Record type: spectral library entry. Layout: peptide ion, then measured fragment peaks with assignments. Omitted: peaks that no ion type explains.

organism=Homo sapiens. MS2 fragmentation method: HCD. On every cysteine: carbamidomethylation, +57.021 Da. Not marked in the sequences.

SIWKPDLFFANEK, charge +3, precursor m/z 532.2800
120.081 ... 53 F immonium
129.102 ... 31 y(1)-18
130.086 ... 2 y(1)-17
147.113 ... 5 y(1)
159.092 ... 26 W immonium
173.128 ... 100 a(2)
191.119 ... 2 int(FA-28)
201.124 ... 11 b(2)
213.086 ... 8 int(PD)
219.112 ... 2 int(FA)
244.093 ... 2 int(NE)
258.144 ... 8 y(2)-18
267.149 ... 3 int(FF-28)
276.154 ... 4 y(2)
295.144 ... 2 int(FF)
304.655 ... 2 y(5)(2+)
315.181 ... 14 int(WK)
326.171 ... 9 int(PDL)
373.172 ... 5 y(3)-17
387.203 ... 2 b(3)
390.198 ... 11 y(3)
454.265 ... 5 int(KPDL)
461.236 ... 29 y(4)
462.195 ... 2 int(FANE)
473.238 ... 4 int(PDLF)
527.264 ... 2 int(WKPD)
540.777 ... 5 y(9)(2+)
596.309 ... 2 y(10)-17(2+)
604.821 ... 6 y(10)(2+)
608.305 ... 35 y(5)
612.350 ... 2 b(5)
691.346 ... 3 int(PDLFFA)
697.854 ... 1 y(11)(2+)
727.378 ... 8 b(6)
755.370 ... 14 y(6)
840.461 ... 9 b(7)
868.450 ... 7 y(7)
983.483 ... 2 y(8)
987.534 ... 2 b(8)
1063.502 ... 2 y(9)-17
1080.534 ... 65 y(9)
Estimated confidence: 99%